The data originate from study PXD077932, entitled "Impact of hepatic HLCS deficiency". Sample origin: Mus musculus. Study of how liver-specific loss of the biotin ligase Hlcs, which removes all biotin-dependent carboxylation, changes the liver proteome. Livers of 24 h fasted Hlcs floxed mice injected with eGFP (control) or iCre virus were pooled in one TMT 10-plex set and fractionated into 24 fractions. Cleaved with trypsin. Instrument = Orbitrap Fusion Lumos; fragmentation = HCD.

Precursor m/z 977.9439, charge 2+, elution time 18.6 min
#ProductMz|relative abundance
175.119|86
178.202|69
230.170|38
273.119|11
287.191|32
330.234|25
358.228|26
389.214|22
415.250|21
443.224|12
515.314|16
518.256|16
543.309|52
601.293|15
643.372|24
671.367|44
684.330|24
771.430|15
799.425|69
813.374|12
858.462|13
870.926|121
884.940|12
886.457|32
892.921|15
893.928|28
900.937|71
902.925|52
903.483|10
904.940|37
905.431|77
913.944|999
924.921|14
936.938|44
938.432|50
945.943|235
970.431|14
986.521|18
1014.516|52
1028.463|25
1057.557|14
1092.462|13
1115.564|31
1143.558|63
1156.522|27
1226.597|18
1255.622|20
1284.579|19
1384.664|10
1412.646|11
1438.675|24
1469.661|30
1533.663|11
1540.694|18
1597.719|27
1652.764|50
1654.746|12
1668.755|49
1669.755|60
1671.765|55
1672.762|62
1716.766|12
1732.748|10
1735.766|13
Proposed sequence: [+229.1629]-GAGQQQSQEM[+15.9949]M[+15.9949]EVDR
Estimated probability: 0.99
Monoisotopic mass: 1953.8723 Da
Matched intensity: 31%
Protein match: Protein phosphatase 1 regulatory subunit 7 (Ppp1r7, Q3UM45)
Protein's organism: Mus musculus
Peak identities:
175.119 y1
389.214 y3
518.256 y4
287.191 b1
358.228 b2
415.250 b3
543.309 b4
671.367 b5
799.425 b6
886.457 b7
1014.516 b8
1143.558 b9
273.119 y2-NH3
601.293 y5-CH4SO
1092.462 y9-CH4SO
1533.663 y13-CH4SO
1226.597 b10-CH4SO
1716.766 b14-CH4SO
330.234 a2
515.314 a4
643.372 a5
771.430 a6
858.462 a7
986.521 a8
1115.564 a9
945.943 p-CH4SO^2
230.170 cleaved tag